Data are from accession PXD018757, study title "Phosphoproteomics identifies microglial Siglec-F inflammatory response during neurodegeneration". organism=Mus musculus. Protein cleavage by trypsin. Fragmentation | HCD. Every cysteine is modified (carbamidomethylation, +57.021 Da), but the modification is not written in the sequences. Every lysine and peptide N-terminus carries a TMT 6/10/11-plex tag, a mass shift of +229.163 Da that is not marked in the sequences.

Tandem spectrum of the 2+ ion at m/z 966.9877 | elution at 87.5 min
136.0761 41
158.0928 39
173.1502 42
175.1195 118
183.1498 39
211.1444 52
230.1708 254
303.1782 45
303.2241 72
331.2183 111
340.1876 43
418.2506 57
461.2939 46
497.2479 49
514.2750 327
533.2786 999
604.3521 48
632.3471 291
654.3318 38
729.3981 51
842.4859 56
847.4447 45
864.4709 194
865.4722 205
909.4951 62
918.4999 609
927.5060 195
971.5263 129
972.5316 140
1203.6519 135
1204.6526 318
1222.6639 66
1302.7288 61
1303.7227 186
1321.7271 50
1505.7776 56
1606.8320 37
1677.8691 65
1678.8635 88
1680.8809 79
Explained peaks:
158.0928	y_1-NH3
175.1195	y_1
183.1498	internal PL-CO
211.1444	internal PL
230.1708	whole tag
303.1782	y_2
303.2241	a_1
331.2183	b_1
340.1876	internal PLE
418.2506	b_2
497.2479	y_4-NH3
514.2750	y_4
533.2786	b_3
604.3521	a_4
632.3471	b_4
654.3318	y_6-H3PO4
729.3981	b_5
842.4859	b_6
864.4709	y_8-H3PO4
865.4722	y_8-H3PO4 isotope
971.5263	b_7
972.5316	b_7 isotope
1203.6519	y_11-H3PO4
1302.7288	y_12-H3PO4
1321.7271	b_11-H3PO4
Rank 1: TSDVPLEPLAS[Phospho]PNQR
Match confidence: 99%
Modifications: phosphorylation on S11
Theoretical neutral mass: 1931.9557 Da
Precursor mass error: +2.7 ppm
Share of listed intensity explained: 65%
Backbone bonds with an ion: 10 of 14
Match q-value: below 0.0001
Species: Mus musculus
Neutral mass: 1931.961 Da